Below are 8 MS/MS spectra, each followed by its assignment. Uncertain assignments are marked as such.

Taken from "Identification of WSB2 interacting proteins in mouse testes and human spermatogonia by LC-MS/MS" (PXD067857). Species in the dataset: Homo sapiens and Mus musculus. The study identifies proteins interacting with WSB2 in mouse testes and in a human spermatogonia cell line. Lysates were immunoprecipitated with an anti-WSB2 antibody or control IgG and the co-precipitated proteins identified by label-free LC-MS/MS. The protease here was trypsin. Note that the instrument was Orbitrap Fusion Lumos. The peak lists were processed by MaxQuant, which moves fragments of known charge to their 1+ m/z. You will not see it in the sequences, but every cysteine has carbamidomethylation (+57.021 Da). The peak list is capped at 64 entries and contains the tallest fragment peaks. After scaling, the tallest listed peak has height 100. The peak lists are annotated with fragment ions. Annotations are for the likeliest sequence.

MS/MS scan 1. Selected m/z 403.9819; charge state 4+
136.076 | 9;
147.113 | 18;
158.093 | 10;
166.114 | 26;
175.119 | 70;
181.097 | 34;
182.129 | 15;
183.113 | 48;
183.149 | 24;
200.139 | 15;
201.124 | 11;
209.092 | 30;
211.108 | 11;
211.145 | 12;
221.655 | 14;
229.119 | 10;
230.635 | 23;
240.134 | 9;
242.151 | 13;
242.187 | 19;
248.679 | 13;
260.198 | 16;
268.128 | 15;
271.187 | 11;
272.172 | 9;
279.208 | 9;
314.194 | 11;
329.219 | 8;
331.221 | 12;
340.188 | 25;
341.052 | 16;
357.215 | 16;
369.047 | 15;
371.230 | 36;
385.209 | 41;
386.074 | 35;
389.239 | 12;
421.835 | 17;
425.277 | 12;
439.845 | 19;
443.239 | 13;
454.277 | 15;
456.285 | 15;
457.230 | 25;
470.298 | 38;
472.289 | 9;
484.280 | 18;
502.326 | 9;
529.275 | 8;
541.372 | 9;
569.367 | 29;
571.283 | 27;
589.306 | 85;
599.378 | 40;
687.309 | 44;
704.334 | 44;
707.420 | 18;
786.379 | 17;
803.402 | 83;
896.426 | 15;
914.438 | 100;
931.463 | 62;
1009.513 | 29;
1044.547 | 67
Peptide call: no confident match

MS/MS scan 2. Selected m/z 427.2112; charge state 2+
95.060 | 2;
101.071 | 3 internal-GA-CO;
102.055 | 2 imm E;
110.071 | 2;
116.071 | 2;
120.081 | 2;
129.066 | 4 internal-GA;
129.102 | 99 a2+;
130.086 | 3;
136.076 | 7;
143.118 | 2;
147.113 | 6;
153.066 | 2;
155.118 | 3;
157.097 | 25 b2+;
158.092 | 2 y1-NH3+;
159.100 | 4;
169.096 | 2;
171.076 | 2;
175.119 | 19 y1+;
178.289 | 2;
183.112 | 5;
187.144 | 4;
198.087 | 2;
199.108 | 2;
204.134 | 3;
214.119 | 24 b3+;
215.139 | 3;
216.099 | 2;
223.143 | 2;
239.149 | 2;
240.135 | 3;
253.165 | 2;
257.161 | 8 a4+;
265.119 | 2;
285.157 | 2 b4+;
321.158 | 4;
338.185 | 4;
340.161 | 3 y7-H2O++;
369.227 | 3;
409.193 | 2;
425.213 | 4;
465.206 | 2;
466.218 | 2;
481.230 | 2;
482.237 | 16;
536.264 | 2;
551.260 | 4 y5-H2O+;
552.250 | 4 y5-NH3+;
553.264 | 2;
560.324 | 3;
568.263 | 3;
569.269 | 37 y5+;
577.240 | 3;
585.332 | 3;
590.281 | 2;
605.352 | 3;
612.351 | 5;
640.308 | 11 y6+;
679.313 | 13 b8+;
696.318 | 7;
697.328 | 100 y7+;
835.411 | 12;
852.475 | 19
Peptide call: GVGAD[-18.0106]PEAR (confidence 0.50) / GVGADPE[-18.0106]AR (confidence 0.40)
Taxon: Homo sapiens

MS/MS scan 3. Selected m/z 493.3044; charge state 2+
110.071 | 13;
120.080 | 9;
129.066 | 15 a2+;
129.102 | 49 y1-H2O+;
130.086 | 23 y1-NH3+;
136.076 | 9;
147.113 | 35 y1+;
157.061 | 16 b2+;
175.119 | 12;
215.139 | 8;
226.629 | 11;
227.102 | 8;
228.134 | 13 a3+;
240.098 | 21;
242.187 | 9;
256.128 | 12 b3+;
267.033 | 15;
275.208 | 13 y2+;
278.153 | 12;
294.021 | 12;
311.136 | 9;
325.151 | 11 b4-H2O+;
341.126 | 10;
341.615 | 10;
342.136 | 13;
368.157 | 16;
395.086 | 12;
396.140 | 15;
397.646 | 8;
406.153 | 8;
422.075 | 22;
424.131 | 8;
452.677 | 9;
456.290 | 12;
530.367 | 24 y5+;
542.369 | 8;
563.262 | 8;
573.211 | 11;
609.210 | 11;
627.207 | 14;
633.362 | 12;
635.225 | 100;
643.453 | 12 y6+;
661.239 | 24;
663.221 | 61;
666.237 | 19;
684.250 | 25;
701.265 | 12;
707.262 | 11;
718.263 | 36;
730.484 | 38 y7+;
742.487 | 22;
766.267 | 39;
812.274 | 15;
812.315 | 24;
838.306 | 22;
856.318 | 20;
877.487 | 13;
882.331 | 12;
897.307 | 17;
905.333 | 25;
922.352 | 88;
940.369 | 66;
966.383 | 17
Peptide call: [+42.0106]-GGVSLAALKK (confidence 0.75) / anything else (confidence 0.25)

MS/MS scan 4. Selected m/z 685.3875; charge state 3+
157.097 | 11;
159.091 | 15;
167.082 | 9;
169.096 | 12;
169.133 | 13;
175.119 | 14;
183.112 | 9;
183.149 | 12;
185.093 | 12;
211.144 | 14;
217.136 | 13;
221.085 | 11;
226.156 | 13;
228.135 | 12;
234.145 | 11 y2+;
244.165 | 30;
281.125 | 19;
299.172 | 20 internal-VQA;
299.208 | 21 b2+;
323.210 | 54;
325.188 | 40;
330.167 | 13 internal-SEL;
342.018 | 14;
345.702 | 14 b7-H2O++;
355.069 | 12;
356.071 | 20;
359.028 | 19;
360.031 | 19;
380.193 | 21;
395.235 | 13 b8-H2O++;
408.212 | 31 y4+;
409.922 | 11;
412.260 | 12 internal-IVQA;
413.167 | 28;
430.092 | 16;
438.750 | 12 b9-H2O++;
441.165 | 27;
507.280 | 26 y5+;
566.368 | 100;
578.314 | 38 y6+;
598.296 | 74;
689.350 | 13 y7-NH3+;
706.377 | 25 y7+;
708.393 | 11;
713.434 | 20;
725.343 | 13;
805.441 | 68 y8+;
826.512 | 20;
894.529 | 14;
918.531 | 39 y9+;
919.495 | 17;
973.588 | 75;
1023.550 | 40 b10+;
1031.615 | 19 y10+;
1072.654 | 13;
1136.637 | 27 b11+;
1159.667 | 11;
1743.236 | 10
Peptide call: K[+42.0106]KPAGPSVSELIVQAVSSSK (confidence 0.65) / KK[+42.0106]PAGPSVSELIVQAVSSSK (confidence 0.20) / anything else (confidence 0.15)
Taxon: Mus musculus

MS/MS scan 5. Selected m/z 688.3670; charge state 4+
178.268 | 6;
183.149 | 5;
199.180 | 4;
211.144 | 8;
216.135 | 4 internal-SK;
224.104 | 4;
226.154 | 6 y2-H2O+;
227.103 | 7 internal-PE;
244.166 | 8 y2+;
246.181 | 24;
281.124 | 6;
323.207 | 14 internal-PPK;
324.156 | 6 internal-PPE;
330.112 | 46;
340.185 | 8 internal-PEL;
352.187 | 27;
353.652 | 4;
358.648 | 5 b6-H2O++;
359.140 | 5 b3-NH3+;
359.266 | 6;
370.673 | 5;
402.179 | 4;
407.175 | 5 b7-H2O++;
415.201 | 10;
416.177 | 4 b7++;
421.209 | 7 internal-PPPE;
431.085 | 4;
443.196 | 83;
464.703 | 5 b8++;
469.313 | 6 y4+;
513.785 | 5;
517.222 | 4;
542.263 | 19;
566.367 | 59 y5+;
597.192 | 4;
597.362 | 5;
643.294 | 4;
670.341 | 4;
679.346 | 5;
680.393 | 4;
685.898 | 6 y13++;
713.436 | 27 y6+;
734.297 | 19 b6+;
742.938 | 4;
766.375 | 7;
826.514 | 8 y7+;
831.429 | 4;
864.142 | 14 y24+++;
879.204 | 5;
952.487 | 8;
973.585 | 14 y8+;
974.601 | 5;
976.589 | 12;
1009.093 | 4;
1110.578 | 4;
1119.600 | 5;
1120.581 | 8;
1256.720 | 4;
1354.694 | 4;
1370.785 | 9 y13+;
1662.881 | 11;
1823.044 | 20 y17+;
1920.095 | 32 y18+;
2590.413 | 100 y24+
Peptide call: CSKPTCPPPELLGGPSVFIFPPKPK (confidence 0.99)
Formula: C128H200N30O33S2 | Precursor mass error: +1.9 ppm | Matched intensity: 51% | Peptide ends: one end was not made by the enzyme

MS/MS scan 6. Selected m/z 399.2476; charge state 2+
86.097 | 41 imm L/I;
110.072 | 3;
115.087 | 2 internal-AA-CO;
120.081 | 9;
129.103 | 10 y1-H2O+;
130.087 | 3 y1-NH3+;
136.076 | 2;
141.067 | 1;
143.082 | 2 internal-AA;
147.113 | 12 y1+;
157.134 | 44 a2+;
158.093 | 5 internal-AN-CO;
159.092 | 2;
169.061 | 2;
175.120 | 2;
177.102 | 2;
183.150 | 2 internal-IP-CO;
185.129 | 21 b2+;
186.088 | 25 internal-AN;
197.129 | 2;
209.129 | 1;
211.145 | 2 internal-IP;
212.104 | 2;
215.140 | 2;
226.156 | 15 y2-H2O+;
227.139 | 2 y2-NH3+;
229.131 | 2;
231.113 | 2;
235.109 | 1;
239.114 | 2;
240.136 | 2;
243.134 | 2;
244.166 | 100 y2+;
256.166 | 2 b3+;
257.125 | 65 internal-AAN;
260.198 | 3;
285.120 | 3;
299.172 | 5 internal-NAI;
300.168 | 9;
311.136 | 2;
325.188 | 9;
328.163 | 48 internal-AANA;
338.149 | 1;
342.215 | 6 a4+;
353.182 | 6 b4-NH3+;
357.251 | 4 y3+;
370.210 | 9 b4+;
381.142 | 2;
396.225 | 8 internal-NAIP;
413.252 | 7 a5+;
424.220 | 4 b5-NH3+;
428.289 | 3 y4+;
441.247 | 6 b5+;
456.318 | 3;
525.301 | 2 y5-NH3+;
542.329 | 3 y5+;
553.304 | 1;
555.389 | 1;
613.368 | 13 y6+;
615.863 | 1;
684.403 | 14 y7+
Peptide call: LAANAIPK (confidence 0.99)
Formula: C36H64N10O10 | Precursor mass error: -0.1 ppm | Matched intensity: 86% | Peptide ends: one end was not made by the enzyme

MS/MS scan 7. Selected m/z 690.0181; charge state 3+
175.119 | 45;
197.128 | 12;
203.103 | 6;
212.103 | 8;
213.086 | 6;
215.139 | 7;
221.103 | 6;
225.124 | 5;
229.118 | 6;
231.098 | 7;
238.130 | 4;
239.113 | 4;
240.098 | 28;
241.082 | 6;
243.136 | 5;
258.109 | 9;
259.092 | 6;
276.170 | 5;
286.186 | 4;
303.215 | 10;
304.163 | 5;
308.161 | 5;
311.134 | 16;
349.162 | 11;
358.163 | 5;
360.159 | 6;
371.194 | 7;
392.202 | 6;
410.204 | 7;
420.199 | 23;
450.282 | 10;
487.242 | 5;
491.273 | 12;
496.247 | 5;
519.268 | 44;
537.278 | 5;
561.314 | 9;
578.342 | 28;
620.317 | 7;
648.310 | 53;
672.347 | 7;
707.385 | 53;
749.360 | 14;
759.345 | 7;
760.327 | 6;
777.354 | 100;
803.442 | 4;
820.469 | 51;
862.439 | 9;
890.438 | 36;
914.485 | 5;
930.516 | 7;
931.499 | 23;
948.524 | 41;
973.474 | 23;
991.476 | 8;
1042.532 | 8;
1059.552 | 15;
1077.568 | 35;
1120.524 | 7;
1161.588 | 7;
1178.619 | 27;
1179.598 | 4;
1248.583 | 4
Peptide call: no peptide assigned

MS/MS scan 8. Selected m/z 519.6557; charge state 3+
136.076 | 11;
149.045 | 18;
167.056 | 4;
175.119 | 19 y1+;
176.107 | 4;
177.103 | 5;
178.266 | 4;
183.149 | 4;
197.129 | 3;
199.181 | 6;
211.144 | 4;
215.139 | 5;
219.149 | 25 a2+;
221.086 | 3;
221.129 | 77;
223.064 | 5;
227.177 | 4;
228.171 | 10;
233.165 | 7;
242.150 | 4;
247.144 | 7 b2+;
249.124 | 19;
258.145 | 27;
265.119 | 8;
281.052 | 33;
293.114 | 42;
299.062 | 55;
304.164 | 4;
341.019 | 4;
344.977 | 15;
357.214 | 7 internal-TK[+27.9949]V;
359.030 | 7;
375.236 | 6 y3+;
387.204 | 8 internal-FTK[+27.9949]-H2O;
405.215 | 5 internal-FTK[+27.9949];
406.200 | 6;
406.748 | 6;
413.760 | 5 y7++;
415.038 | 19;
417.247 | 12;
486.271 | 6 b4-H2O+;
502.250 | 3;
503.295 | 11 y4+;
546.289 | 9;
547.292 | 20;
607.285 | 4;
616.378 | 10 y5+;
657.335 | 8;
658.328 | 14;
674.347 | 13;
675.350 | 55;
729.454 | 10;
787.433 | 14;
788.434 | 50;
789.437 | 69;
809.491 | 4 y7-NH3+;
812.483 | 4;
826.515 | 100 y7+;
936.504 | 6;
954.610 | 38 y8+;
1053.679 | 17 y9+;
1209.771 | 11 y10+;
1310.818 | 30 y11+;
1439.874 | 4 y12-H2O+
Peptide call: VFTK[+27.9949]VKPLLQVTR (confidence 0.90)
Formula: C73H125N19O18 | Precursor mass error: +0.2 ppm | Matched intensity: 31%